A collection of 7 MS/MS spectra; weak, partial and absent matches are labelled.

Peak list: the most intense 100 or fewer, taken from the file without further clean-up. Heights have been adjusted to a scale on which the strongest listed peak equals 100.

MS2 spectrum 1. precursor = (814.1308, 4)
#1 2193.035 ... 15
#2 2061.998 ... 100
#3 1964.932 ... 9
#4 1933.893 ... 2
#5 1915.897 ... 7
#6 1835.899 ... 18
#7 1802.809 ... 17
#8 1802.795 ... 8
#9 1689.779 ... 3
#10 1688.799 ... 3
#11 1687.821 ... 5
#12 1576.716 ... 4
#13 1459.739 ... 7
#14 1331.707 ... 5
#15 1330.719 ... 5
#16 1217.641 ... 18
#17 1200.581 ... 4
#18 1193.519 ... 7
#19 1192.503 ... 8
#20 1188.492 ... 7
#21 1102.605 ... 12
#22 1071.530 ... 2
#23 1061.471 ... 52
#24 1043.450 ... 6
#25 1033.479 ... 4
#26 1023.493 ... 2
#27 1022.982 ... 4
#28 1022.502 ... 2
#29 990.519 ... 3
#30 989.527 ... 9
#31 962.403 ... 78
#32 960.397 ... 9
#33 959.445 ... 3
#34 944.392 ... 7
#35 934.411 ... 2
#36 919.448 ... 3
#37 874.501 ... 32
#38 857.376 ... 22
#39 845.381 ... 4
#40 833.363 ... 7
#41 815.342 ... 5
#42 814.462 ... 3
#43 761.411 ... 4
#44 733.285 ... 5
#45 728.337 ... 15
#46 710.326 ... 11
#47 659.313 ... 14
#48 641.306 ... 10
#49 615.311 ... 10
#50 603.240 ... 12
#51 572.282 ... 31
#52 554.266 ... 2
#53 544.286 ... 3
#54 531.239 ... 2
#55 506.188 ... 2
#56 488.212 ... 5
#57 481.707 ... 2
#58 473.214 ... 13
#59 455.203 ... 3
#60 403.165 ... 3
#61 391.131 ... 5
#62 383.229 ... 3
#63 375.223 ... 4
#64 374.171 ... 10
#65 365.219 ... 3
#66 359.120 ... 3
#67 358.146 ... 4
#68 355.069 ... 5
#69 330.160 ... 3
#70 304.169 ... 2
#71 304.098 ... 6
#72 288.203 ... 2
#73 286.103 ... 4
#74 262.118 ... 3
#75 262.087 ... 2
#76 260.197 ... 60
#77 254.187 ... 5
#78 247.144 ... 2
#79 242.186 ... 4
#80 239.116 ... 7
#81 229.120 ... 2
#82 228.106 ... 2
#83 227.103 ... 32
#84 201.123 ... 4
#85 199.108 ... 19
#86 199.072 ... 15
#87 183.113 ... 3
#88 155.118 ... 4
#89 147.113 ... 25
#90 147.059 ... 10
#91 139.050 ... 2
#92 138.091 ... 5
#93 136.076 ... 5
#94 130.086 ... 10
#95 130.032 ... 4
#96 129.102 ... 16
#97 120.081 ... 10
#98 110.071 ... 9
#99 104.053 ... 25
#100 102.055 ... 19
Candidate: HTSFVSC[+71.0371]EVMPEFNDEIDIDIRTEDIK, 90%
Protein match: Peptide chain release factor 2 (prfB, P28367)
Interpreted peaks: 102.06 is immonium E, 104.05 is immonium M, 110.07 is immonium H, 120.08 is immonium F, 129.10 is y1-H2O, 130.09 is y1-NH3, 147.11 is y1, 199.11 is PE-CO internal, 201.12 is EV-CO internal, 227.10 is PE internal, 228.11 is PE internal iso1, 229.12 is EV internal, 239.12 is b2, 242.19 is y2-H2O, 247.14 is FV internal, 260.20 is y2, 262.09 is SC[+71.0371] internal, 262.12 is FN internal, 304.10 is C[+71.0371]E internal, 330.16 is b6++, 359.12 is NDE internal, 374.17 is PEF internal, 375.22 is y3, 403.17 is C[+71.0371]EV internal, 455.20 is b4-H2O, 473.21 is b4, 481.71 is b8++, 488.21 is PEFN internal, 506.19 is EFND internal, 531.24 is b9++, 544.29 is a5, 554.27 is b5-H2O, 572.28 is b5, 603.24 is PEFND internal, 641.31 is b6-H2O, 659.31 is b6, 761.41 is y6, 833.36 is b7, 874.50 is y7, 934.41 is a8, 944.39 is b8-H2O, 962.40 is b8, 989.53 is y8, 1022.50 is y17-H2O++, 1022.98 is y17-NH3++, 1033.48 is a9, 1043.45 is b9-H2O, 1061.47 is b9, 1102.61 is y9, 1192.50 is b10, 1217.64 is y10, 1330.72 is y11, 1835.90 is y15, 1964.93 is y16, 2062.00 is y17, 2193.04 is y18

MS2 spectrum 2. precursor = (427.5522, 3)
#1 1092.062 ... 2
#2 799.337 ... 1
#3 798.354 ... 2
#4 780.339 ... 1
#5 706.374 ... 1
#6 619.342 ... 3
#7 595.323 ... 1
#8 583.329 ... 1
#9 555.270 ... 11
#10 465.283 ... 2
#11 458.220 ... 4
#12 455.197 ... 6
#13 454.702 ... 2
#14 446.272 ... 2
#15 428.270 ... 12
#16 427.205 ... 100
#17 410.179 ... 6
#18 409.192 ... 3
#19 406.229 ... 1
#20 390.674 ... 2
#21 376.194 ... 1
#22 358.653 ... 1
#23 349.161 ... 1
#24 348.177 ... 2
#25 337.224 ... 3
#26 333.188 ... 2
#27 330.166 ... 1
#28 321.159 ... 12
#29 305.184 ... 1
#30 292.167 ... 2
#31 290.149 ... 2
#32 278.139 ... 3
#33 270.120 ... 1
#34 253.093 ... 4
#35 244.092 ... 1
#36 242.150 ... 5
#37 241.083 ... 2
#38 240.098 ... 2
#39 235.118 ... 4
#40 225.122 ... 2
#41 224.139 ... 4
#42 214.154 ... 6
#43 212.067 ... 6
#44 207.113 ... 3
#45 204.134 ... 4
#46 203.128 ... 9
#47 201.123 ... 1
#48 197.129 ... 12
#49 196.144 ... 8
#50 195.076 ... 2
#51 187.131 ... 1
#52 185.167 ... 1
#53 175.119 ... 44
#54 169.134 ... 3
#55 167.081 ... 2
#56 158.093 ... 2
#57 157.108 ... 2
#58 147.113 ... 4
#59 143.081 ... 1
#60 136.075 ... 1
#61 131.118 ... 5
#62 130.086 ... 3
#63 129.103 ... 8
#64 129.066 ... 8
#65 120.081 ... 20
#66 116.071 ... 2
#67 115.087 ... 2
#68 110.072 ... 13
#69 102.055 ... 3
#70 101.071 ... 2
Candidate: QILQENPHC[+71.0371]K, 90%
Protein match: Transcriptional regulatory protein ComA (comA, P14204)
Interpreted peaks: 101.07 is a1, 102.06 is immonium E, 110.07 is immonium H, 129.10 is y1-H2O, 130.09 is y1-NH3, 147.11 is y1, 214.15 is a2, 224.14 is b2-H2O, 225.12 is b2-NH3, 242.15 is b2, 278.14 is y4++, 321.16 is y2, 337.22 is b3-H2O, 349.16 is NPH internal, 390.67 is y6-H2O++, 454.70 is y7-H2O++, 455.20 is y7-NH3++, 458.22 is y3, 465.28 is b4-H2O, 555.27 is y4, 780.34 is y6-H2O, 798.35 is y6

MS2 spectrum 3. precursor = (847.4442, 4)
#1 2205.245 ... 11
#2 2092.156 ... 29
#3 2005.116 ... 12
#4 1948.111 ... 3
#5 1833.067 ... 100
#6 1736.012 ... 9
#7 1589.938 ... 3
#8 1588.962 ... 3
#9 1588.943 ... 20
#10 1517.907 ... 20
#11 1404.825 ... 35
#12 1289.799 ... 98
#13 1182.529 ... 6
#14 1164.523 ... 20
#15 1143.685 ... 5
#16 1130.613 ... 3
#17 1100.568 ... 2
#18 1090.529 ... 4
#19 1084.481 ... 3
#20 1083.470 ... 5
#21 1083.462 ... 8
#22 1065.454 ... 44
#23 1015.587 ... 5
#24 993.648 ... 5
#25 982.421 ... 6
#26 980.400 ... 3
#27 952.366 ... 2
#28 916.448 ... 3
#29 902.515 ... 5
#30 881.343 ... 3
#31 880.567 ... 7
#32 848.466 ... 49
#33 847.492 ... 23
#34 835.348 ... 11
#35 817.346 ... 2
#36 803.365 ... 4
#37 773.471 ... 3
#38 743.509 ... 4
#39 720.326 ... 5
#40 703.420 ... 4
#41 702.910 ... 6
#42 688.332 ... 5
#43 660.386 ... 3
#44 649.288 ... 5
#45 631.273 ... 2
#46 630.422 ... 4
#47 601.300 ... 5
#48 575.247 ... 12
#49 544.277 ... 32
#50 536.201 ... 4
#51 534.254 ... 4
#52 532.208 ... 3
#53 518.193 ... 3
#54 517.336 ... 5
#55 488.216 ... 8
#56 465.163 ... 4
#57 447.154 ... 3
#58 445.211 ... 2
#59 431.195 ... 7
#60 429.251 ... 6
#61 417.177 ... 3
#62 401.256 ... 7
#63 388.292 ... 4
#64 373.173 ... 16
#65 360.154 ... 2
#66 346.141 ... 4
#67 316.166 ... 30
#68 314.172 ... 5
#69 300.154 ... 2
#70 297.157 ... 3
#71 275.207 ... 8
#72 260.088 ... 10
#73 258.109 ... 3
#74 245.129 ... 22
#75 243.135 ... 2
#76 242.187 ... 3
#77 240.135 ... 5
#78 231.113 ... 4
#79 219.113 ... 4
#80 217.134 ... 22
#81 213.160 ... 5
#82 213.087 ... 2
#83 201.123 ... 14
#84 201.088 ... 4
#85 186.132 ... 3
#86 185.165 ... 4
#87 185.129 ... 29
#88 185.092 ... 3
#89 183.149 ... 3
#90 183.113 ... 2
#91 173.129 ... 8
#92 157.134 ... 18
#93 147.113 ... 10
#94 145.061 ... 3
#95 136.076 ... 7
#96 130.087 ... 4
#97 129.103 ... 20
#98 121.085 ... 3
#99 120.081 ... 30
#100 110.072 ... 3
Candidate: IAEGYDADFTVLSGDPFAIDPAQLHLLEIKK, 99%
Elemental formula: C156H240N36O48
Matched intensity: 81%
Protein match: Putative amidohydrolase YtcJ (ytcJ, O34355)
Interpreted peaks: 110.07 is immonium H, 120.08 is immonium F, 121.09 is immonium F iso1, 129.10 is y1-H2O, 130.09 is y1-NH3, 136.08 is immonium Y, 145.06 is SG internal, 147.11 is y1, 157.13 is a2, 173.13 is TV-CO internal, 183.11 is TV-H2O internal, 185.09 is DP-CO internal, 185.13 is b2, 185.17 is VL-CO internal, 186.13 is b2 iso1, 201.09 is AE internal, 201.12 is TV internal, 213.09 is DP internal, 213.16 is VL internal, 217.13 is PF-CO internal, 219.11 is FA internal, 242.19 is IK internal, 243.14 is LE internal, 245.13 is PF internal, 258.11 is AEG internal, 260.09 is SGD internal, 275.21 is y2, 297.16 is PAQ internal, 300.15 is AID internal, 314.17 is b3, 316.17 is PFA internal, 360.15 is DPF internal, 373.17 is LSGD internal, 388.29 is y3, 417.18 is GDPF internal, 429.25 is PFAI internal, 431.20 is DPFA internal, 465.16 is EGYD internal, 517.34 is y4, 534.25 is b5, 544.28 is PFAID internal, 630.42 is y5, 631.27 is b6-H2O, 649.29 is b6, 660.39 is PAQLHL internal, 702.91 is y12++, 720.33 is b7, 743.51 is y6, 817.35 is b8-H2O, 835.35 is b8, 880.57 is y7, 982.42 is b9, 993.65 is y8, 1065.45 is b10-H2O, 1083.46 is b10, 1164.52 is b11-H2O, 1182.53 is b11, 1289.80 is y11, 1404.83 is y12, 1517.91 is y13, 1588.94 is y14, 1589.94 is y14 iso1, 1736.01 is y15, 1833.07 is y16, 1948.11 is y17, 2005.12 is y18, 2092.16 is y19, 2205.25 is y20

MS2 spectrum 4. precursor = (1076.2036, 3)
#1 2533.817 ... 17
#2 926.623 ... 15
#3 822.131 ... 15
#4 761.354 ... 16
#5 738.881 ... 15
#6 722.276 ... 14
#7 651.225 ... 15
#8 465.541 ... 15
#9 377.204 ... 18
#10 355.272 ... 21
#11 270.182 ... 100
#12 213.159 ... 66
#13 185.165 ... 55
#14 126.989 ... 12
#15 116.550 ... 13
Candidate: VLGISC[+71.0371]ISNAAAGILDQPLSHDEVM[+15.9949]EVTEK, 60%
Interpreted peaks: 185.17 is a2, 213.16 is b2, 270.18 is b3, 377.20 is y3

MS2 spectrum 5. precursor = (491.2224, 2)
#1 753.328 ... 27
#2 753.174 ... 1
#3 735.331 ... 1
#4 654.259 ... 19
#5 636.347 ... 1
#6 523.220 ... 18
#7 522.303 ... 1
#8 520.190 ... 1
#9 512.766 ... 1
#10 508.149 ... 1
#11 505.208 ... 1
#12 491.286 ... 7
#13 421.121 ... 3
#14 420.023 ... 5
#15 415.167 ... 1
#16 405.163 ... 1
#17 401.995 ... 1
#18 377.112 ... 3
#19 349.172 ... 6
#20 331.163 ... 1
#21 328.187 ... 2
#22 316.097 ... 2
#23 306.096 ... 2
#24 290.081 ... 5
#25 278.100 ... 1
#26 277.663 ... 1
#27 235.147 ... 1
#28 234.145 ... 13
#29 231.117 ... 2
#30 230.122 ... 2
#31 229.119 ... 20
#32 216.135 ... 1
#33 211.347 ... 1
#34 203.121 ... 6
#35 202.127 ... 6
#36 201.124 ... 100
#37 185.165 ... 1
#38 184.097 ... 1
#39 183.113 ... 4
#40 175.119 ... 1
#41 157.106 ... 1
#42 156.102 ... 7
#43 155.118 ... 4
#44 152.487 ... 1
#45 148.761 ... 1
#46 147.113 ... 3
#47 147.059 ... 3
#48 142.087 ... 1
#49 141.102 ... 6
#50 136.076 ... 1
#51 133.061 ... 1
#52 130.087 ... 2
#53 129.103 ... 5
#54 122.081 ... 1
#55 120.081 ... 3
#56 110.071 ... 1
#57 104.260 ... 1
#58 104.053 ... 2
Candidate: DIVMC[+71.0371]DSK, 90%
Protein match: Bifunctional malic/malolactic enzyme (ytsJ, O34962)
Interpreted peaks: 104.05 is immonium M, 129.10 is y1-H2O, 130.09 is y1-NH3, 147.11 is y1, 201.12 is a2, 202.13 is a2 iso1, 203.12 is VM-CO internal, 216.14 is y2-H2O, 229.12 is b2, 230.12 is b2 iso1, 231.12 is VM internal, 234.15 is y2, 235.15 is y2 iso1, 278.10 is MC[+71.0371]-CO internal, 290.08 is C[+71.0371]D internal, 306.10 is MC[+71.0371] internal, 328.19 is b3, 331.16 is y3-H2O, 349.17 is y3, 377.11 is C[+71.0371]DS internal, 405.16 is VMC[+71.0371] internal, 421.12 is MC[+71.0371]D internal, 505.21 is y4-H2O, 520.19 is VMC[+71.0371]D internal, 523.22 is y4, 654.26 is y5, 753.33 is y6

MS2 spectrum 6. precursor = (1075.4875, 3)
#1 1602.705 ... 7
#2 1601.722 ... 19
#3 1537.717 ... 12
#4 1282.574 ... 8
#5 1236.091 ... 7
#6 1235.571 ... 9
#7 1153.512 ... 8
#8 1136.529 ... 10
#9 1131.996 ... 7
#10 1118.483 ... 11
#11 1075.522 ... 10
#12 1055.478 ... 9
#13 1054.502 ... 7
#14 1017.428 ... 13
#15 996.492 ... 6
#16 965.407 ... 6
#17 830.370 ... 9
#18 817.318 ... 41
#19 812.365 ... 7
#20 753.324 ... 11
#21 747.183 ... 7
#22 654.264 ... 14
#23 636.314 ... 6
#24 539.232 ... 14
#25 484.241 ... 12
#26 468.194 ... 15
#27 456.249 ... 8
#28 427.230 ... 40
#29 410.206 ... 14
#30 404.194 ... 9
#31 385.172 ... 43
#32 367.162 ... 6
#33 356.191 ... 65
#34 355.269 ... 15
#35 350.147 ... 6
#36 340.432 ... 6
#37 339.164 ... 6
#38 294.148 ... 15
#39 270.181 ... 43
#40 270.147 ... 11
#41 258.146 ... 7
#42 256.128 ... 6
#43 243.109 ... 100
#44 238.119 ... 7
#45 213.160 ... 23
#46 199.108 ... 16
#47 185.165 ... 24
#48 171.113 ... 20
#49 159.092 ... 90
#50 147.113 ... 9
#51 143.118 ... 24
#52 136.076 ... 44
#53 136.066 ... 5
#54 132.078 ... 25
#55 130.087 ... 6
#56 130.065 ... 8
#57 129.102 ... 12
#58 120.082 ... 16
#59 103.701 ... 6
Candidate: NQIAPGTEGGFTTYWPTGEVTSIYDAC[+71.0371]M[+15.9949]K, 90%
Protein match: Aconitate hydratase A (citB, P09339)
Interpreted peaks: 120.08 is immonium F, 129.10 is y1-H2O, 130.09 is y1-NH3, 136.08 is immonium Y, 147.11 is y1, 159.09 is immonium W, 171.11 is PT-CO internal, 199.11 is PT internal, 238.12 is PGT-H2O internal, 243.11 is b2, 256.13 is PGT internal, 294.15 is y2, 339.16 is b3-NH3, 350.15 is YW internal, 356.19 is b3, 385.17 is PGTE internal, 404.19 is y3-CH4SO, 410.21 is b4-NH3, 427.23 is b4, 468.19 is y3, 484.24 is PTGEV internal, 539.23 is y4, 654.26 is y5, 753.32 is y6-CH4SO, 817.32 is y6, 1017.43 is y8, 1054.50 is b11-H2O, 1055.48 is b11-NH3, 1118.48 is y9, 1537.72 is y14-CH4SO, 1601.72 is y14

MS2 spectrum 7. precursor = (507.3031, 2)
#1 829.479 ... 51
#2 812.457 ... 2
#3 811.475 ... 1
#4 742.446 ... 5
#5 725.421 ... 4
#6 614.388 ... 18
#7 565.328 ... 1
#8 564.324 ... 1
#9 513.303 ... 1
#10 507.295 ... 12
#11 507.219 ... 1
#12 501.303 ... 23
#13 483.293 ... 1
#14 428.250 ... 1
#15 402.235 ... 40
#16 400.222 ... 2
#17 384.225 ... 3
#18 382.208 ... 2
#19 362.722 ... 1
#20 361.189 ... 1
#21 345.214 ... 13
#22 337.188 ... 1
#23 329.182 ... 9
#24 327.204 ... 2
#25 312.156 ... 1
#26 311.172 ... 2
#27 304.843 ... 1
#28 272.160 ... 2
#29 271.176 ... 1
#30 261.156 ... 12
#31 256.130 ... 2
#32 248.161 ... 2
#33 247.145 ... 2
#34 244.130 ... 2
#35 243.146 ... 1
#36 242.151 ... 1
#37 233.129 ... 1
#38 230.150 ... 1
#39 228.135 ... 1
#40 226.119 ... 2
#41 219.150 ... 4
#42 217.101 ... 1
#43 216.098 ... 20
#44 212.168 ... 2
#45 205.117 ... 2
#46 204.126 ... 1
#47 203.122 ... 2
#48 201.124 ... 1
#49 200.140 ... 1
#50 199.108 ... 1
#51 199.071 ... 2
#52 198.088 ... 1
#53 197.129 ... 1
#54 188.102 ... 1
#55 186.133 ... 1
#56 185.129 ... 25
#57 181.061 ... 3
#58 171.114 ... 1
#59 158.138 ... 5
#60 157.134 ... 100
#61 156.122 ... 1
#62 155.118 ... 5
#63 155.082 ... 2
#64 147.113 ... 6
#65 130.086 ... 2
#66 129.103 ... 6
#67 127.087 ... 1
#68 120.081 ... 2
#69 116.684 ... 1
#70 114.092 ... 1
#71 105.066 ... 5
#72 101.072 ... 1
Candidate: AISQIVGPTK, 99%
Elemental formula: C45H80N12O14
Matched intensity: 84%
Interpreted peaks: 101.07 is immonium Q, 127.09 is GP-CO internal, 129.10 is y1-H2O, 130.09 is y1-NH3, 147.11 is y1, 155.08 is GP internal, 157.13 is a2, 158.14 is a2 iso1, 171.11 is PT-CO internal, 185.13 is b2, 186.13 is b2 iso1, 188.10 is SQ-CO internal, 198.09 is SQ-H2O internal, 199.11 is PT internal, 201.12 is IS internal, 216.10 is SQ internal, 217.10 is SQ internal iso1, 230.15 is y2-H2O, 242.15 is y5-H2O++, 248.16 is y2, 256.13 is GPT internal, 272.16 is b3, 311.17 is ISQ-H2O internal, 327.20 is y3-H2O, 329.18 is ISQ internal, 345.21 is y3, 362.72 is y7-H2O++, 382.21 is b4-H2O, 384.23 is y4-H2O, 400.22 is b4, 402.24 is y4, 428.25 is SQIV internal, 483.29 is y5-H2O, 501.30 is y5, 513.30 is b5, 614.39 is y6, 725.42 is y7-NH3, 742.45 is y7, 811.48 is y8-H2O, 812.46 is y8-NH3, 829.48 is y8

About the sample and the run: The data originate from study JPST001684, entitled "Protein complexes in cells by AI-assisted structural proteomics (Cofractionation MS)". Organism: Bacillus subtilis subsp. subtilis str. 168. Digestion of the proteins employed trypsin. Instrument: Q Exactive.